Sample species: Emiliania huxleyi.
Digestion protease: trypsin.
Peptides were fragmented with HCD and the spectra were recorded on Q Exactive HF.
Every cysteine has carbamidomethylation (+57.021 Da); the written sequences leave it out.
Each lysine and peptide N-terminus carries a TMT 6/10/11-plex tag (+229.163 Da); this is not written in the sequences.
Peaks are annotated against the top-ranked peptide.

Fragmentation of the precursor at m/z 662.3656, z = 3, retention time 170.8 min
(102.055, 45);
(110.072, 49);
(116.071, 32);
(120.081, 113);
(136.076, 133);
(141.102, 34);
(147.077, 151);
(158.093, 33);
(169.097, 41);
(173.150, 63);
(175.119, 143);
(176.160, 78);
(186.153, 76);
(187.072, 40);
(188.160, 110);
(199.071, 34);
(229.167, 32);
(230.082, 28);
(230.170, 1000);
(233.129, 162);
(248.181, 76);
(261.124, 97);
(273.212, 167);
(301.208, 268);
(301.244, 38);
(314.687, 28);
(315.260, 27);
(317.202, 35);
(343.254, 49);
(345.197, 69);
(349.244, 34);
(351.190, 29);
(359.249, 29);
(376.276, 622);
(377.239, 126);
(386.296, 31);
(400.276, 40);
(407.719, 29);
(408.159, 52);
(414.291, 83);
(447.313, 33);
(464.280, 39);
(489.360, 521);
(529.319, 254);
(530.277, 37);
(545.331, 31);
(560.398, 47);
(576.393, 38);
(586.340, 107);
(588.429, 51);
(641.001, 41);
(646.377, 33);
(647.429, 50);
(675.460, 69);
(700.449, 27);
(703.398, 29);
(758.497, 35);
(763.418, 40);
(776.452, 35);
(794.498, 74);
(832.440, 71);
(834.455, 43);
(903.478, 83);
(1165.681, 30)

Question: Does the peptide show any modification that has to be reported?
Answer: Yes, modified as follows: oxidation on M10.

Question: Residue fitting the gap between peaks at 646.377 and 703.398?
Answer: A difference of 57.021 is observed; it matches glycine (G), residue mass 57.021.

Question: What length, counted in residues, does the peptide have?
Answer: A total of 14 residues.

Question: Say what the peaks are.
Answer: immonium E 102.055, immonium F 120.081, immonium Y 136.076, intact tag 230.170, a1 349.244, y1-NH3 359.249, y1 376.276, b1 377.239, internal PYM(ox) 408.159, y2 489.360, b3 545.331, y3 588.429, b4 646.377, y4 675.460, b5 703.398, y5-CH4SO 758.497, b6 832.440, b7 903.478

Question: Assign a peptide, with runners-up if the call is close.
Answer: FPATGEAPYM(ox)SVLK - 99%

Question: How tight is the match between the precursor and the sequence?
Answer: The error is +0.2 ppm, given a calculated m/z of 662.3655.

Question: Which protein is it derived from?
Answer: Uncharacterized protein (EMIHUDRAFT_455270, R1DL81), residues 56 to 69 (not unique: other genes encoding it, 1).